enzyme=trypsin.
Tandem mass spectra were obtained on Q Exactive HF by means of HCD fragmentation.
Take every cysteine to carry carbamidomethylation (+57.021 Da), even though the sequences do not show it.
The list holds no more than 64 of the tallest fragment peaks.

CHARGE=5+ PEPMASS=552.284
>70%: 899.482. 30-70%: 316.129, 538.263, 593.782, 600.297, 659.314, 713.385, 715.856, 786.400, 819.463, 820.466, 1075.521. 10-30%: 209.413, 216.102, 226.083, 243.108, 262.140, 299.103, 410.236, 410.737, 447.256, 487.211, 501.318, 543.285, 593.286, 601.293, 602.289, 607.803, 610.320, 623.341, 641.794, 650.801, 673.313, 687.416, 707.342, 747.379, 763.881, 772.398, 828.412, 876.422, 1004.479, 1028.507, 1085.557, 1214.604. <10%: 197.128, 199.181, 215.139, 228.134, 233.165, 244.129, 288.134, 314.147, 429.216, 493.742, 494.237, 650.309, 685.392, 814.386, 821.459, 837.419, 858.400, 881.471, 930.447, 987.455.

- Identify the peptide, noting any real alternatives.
  SVGGKEDLIWELLNQAQEHYGKDK 0.99

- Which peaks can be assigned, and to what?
  internal-LN at 228.134, internal-NQ at 243.108, b3 at 244.129, y2 at 262.140, internal-WE-CO at 288.134, internal-NQA at 314.147, internal-WE at 316.129, internal-IWE at 429.216, y4 at 447.256, y8-H2O++ at 493.742, y9++ at 538.263, b10++ at 543.285, y10-NH3++ at 593.782, y10++ at 602.289, b11++ at 607.803, y5 at 610.320, y11-H2O++ at 650.309, y11-NH3++ at 650.801, y11++ at 659.314, b7 at 673.313, y12-NH3++ at 707.342, y12++ at 715.856, y6 at 747.379, y13-NH3++ at 763.881, y13++ at 772.398, b8 at 786.400, y14-NH3++ at 828.412, y7 at 876.422, b9-H2O at 881.471, b9 at 899.482, y8-NH3 at 987.455, y8 at 1004.479, y9 at 1075.521, b10 at 1085.557, b11 at 1214.604

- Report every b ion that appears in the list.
  b3, b7, b8, b9, b10 and b11.

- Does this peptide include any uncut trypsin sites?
  Count: 2. Location: after K5 and K22.

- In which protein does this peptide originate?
  Serotransferrin (TF, A0A452RUE7, Ursus americanus), residues 280 to 303 (shared; other genes: 2).

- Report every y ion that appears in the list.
  y2, y4, y5, y6, y7, y8, y9, y10, y11, y12 and y13.